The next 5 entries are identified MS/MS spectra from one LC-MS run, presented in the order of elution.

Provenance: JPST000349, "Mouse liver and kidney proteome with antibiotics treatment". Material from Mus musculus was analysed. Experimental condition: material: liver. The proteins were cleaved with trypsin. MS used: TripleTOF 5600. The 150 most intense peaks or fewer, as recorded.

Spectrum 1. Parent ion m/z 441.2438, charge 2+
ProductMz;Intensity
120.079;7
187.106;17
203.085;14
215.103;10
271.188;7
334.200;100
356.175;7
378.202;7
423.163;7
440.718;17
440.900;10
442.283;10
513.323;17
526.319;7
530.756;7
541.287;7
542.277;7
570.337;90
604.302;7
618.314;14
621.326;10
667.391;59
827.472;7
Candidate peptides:
1. DVPGAGPLR (90%)
Explained intensity: 62% | Organism: Mus musculus
Annotation:
mz,ion
187.106,a2
215.103,b2
334.200,y7(2+)
570.337,y6
667.391,y7

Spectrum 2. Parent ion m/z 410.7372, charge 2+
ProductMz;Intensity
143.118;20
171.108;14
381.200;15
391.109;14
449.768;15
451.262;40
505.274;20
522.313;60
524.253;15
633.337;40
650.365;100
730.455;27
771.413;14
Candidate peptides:
1. GLQAYIR (99%)
Explained intensity: 71% | Organism: Mus musculus
Annotation:
mz,ion
143.118,a2
451.262,y3
505.274,y4-NH3
522.313,y4
633.337,y5-NH3
650.365,y5

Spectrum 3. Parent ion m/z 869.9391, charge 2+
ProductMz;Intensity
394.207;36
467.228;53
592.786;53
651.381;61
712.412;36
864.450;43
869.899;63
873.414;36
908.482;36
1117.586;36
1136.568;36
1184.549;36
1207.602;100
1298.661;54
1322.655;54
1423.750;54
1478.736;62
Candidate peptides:
1. IFGVDANTGNVLAYER (90%)
Explained intensity: 41% | Organism: Mus musculus
Annotation:
mz,ion
467.228,y3
864.450,y7
1136.568,y10
1207.602,y11
1322.655,y12
1478.736,y14

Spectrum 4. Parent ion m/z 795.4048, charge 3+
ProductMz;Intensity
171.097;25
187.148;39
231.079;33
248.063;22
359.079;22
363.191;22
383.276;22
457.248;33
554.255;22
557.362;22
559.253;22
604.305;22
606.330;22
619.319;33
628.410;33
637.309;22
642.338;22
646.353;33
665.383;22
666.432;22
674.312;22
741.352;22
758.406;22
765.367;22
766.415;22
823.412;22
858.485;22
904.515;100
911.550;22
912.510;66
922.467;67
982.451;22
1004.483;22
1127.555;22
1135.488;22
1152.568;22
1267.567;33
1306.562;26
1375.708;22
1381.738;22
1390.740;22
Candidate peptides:
1. RFVC(cam)M(ox)LVTEDNVFEAPTLVK (90%)
Explained intensity: 28% | Organism: Mus musculus
Annotation:
mz,ion
557.362,y5
628.410,y6
823.412,b6
904.515,y8
922.467,b7
1004.483,b17-H2O(2+)
1152.568,b9
1267.567,b10

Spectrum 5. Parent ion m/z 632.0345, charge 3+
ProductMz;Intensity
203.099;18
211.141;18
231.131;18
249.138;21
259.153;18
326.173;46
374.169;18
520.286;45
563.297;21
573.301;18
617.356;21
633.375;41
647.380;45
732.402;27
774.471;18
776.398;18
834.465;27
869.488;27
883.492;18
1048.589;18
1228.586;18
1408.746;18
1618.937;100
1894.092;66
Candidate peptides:
1. KFPLDPLITHVLPFEK (90%)
Explained intensity: 52% | Organism: Mus musculus
Annotation:
mz,ion
326.173,int PLD
374.169,int PFE
520.286,y4
647.380,y11(2+)
869.488,y7
883.492,y15(2+)
1618.937,b14
1894.092,precursor